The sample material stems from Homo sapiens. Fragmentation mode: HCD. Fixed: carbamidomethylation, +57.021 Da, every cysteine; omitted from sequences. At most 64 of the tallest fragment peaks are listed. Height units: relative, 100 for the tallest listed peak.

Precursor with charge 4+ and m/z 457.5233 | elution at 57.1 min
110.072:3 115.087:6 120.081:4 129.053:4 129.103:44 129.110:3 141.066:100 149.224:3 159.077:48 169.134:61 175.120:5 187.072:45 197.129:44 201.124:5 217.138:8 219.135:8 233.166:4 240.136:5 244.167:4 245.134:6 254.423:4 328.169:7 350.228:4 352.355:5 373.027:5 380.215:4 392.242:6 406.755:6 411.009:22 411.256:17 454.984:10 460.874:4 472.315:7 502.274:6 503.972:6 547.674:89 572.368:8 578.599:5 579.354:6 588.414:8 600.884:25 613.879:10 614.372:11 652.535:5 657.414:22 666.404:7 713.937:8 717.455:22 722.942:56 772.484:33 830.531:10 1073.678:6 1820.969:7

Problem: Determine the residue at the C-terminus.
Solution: Leucine or isoleucine, written L/I.

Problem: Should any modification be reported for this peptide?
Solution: No modification to report.

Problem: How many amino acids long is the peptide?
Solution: It contains 16 residues.

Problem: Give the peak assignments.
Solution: 219.135 [y2 +SL], 588.414 [y5 +KKL], 717.455 [y6 +E], 830.531 [y7 +L], 472.315 [y8^2 +I], 600.884 [y10^2 +KE], 657.414 [y11^2 +I], 722.942 [y12^2 +M], 772.484 [y13^2 +V], 547.674 [y14^3 +P], 411.009 [y14^4], 187.072 [b2 +AD], 201.124 [y2-H2O], 350.228 [y6-H2O^2], 713.937 [y12-H2O^2], 159.077 [a2], 169.134 [PV-CO internal], 197.129 [PV internal], 217.138 [MI-CO internal], 245.134 [MI internal], 328.169 [PVM internal], 502.274 [MIKE internal], 411.256 [y14^4 isotope]

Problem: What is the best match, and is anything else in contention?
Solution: ADPVMIKEILEKKLSL
Confidence: almost certain
Next best: none